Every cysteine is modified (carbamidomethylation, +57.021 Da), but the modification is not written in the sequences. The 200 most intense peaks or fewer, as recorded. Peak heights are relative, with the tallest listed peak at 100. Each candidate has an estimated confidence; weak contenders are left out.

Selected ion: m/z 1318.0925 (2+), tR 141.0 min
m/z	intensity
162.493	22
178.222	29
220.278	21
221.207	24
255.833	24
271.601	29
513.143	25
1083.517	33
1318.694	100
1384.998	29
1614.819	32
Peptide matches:
1. DMQEM[Oxidation]LQEPSFSLPYWNFATGK	0.35
2. DM[Oxidation]QEMLQEPSFSLPYWNFATGK	0.25
3. another sequence or form	0.40
Positional isomers that this scan does not fully resolve.
Precursor neutral mass: 2634.170 Da
Peak assignments for the first candidate: 1083.517 y9, 1614.819 y14

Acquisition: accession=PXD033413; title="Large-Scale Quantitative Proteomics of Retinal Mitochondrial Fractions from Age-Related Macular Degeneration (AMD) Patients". Source organism: Homo sapiens. The protease here was trypsin. Instrument | Orbitrap Fusion Lumos.